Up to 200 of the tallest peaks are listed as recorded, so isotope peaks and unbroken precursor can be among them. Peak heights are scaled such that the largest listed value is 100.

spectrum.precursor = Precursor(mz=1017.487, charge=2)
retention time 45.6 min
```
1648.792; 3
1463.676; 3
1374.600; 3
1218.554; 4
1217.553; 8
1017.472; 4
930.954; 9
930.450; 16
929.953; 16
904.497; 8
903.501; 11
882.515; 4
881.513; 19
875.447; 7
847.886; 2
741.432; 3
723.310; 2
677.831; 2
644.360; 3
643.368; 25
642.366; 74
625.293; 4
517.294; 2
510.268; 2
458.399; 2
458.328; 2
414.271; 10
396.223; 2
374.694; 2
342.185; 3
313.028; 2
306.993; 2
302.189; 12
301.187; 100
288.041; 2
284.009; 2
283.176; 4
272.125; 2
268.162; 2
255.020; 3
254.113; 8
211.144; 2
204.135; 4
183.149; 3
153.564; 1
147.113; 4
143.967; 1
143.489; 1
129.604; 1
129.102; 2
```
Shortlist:
* SSPLGQNDNSEYVPMLPGK selected as M+1, highly likely
Modifications: none
Molecular formula: C87H137N23O31S
Monoisotopic mass: 2031.9572 Da
Matched intensity: 75%
Protein match: Insulin receptor substrate 4 (IRS4, O14654)
Species: Homo sapiens
Precursor neutral mass: 2032.959 Da (M+1 peak)
Peak labels: 147.113: y1 | 204.135: y2 | 301.187: y3 | 414.271: y4 | 642.366: y6 | 741.432: y7 | 1463.676: y13 | 929.953: y17 2+ | 272.125: b3 | 129.102: y1-H2O | 283.176: y3-H2O | 254.113: b3-H2O | 183.149: int PL-CO | 211.144: int PL | 342.185: int PML | 396.223: int PLGQ | 510.268: int PLGQN | 625.293: int PLGQND | 302.189: y3 isotope | 643.368: y6 isotope | 930.450: y17 2+ isotope | 930.954: y17 2+ 2nd isotope

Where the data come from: In terms of species, the sample is from Homo sapiens. Peptides were generated by digestion with trypsin. MS/MS fragmentation: HCD.